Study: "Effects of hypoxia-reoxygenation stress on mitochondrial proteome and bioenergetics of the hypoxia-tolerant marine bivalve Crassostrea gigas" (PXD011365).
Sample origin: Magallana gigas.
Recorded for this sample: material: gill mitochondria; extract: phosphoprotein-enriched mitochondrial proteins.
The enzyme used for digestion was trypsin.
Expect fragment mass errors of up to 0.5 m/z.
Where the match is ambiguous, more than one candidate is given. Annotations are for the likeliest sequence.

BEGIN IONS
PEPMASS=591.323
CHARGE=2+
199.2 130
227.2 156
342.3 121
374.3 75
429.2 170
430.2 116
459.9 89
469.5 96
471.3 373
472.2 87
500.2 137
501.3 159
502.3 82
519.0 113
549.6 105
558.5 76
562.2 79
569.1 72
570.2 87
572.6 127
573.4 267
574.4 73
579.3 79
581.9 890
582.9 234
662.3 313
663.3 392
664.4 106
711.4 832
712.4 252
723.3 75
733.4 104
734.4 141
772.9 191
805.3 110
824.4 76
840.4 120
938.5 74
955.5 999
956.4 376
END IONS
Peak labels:
mz,ion
711.4,y6
840.4,y7 +E
955.5,y8 +D
227.2,b2 +II
342.3,b3 +D
471.3,b4 +E
500.2,y4-NH3
938.5,y8-NH3
199.2,a2
581.9,precursor-H2O^2
472.2,b4+i
712.4,y6+i
956.4,y8+i
Candidate: IIDEPPQELK
Match confidence: 90%
Modified residues: none
Monoisotopic mass: 1180.6340 Da
Intensity explained: 56%
Backbone bonds with an ion: 3 of 9
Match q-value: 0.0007
Observed mass: 1180.631 Da